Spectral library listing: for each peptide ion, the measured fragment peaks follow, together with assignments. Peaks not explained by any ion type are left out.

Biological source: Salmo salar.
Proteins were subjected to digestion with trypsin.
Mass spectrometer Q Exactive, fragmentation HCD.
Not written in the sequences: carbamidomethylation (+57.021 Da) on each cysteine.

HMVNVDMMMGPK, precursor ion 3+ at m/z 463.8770
(827.35, 3) b_7+,
(809.33, 40) y_7+,
(791.32, 5) y_7-H2O+,
(696.31, 26) b_6+,
(694.31, 46) y_6+,
(679.29, 7) b_6-NH3+,
(678.31, 3) b_6-H2O+,
(581.29, 22) b_5+,
(563.27, 48) y_5+,
(553.29, 8) a_5+,
(482.22, 97) b_4+,
(454.22, 13) a_4+,
(432.23, 63) y_4+,
(378.11, 5) internal-DMM,
(368.17, 44) b_3+,
(350.16, 42) b_3-H2O+,
(345.16, 5) internal-MVN,
(320.11, 3) internal-MMG,
(301.19, 100) y_3+,
(286.12, 2) internal-MGP,
(283.18, 7) y_3-H2O+,
(269.11, 100) b_2+,
(263.09, 10) internal-MM,
(247.07, 10) internal-DM,
(244.17, 65) y_2+,
(241.11, 19) a_2+,
(235.09, 9) internal-MM-CO,
(231.12, 3) internal-MV,
(226.16, 24) y_2-H2O+,
(219.08, 15) internal-DM-CO,
(215.10, 5) internal-VD,
(214.12, 6) internal-VN,
(203.12, 7) internal-MV-CO,
(186.12, 4) internal-VN-CO,
(155.08, 19) internal-GP,
(147.11, 21) y_1+,
(130.09, 11) y_1-NH3+,
(129.10, 25) y_1-H2O+,
(127.09, 17) internal-GP-CO,
(110.07, 71) imm. H,
(104.05, 59) imm. M,
(101.11, 2) imm. K
Confidence in the match: confident

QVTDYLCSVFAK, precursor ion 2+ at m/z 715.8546
(1203.58, 22) y_10+,
(1102.52, 9) y_9+,
(987.49, 16) y_8+,
(824.43, 24) y_7+,
(711.35, 31) y_6+,
(706.85, 18) p-H2O++,
(703.33, 6) b_6-NH3+,
(702.34, 5) b_6-H2O+,
(590.25, 5) b_5-NH3+,
(551.32, 17) y_5+,
(464.28, 7) y_4+,
(444.20, 4) b_4+,
(427.18, 21) b_4-NH3+,
(426.20, 14) b_4-H2O+,
(380.15, 7) internal-TDY,
(365.22, 35) y_3+,
(347.14, 7) internal-CSV,
(329.18, 5) b_3+,
(329.13, 9) internal-CSV-H2O,
(312.16, 14) b_3-NH3+,
(311.17, 8) b_3-H2O+,
(277.15, 7) internal-YL,
(274.12, 4) internal-LC,
(249.16, 7) internal-YL-CO,
(228.13, 32) b_2+,
(218.15, 21) y_2+,
(217.08, 19) internal-TD,
(211.11, 16) b_2-NH3+,
(210.12, 18) b_2-H2O+,
(201.12, 5) y_2-NH3+,
(200.14, 85) a_2+,
(189.09, 6) internal-TD-CO,
(187.11, 6) internal-SV,
(169.10, 4) internal-SV-H2O,
(147.11, 26) y_1+,
(136.08, 100) imm. Y,
(133.04, 7) imm. C(cam),
(130.09, 14) y_1-NH3+,
(129.10, 37) y_1-H2O+,
(120.08, 34) imm. F,
(101.07, 13) a_1+
Confidence in the match: confident

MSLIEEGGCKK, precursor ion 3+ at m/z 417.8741
(920.45, 23) y_8+,
(807.37, 56) y_7+,
(789.35, 17) y_7-H2O+,
(678.32, 33) y_6+,
(660.31, 8) y_6-H2O+,
(561.28, 9) y_10++ isotope,
(560.79, 9) y_10++,
(549.28, 22) y_5+,
(460.73, 30) y_8++,
(404.18, 5) y_7++,
(395.18, 11) y_7-H2O++,
(330.66, 9) y_6-H2O++,
(314.21, 6) internal-SLI,
(314.15, 10) b_3-H2O+,
(275.21, 10) y_2+,
(275.15, 8) y_5++,
(275.08, 6) internal-GGC,
(219.08, 13) b_2+,
(191.09, 31) a_2+,
(147.11, 27) y_1+,
(133.04, 11) imm. C(cam),
(130.09, 20) y_1-NH3+,
(129.10, 66) y_1-H2O+,
(104.05, 100) imm. M,
(102.06, 16) imm. E
Confidence in the match: confident

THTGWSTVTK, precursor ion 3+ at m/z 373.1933
(652.28, 7) b_6-H2O+,
(583.26, 5) b_5+,
(555.27, 5) a_5+,
(535.31, 24) y_5+,
(448.28, 28) y_4+,
(430.27, 5) y_4-H2O+,
(397.18, 15) b_4+,
(379.17, 10) b_4-H2O+,
(347.23, 38) y_3+,
(340.16, 16) b_3+,
(329.22, 4) y_3-H2O+,
(322.15, 5) b_3-H2O+,
(302.17, 4) internal-TVT,
(296.14, 5) internal-HTG,
(292.13, 5) b_5++,
(268.16, 4) y_5++,
(259.15, 7) y_5-H2O++,
(248.16, 94) y_2+,
(239.11, 100) b_2+,
(231.13, 4) y_2-NH3+,
(230.15, 20) y_2-H2O+,
(221.10, 10) b_2-H2O+,
(215.64, 5) y_4-H2O++,
(211.12, 7) a_2+,
(159.09, 87) imm. W,
(147.11, 47) y_1+,
(130.09, 35) y_1-NH3+,
(129.10, 58) y_1-H2O+,
(110.07, 29) imm. H,
(101.11, 3) imm. K
Confidence in the match: confident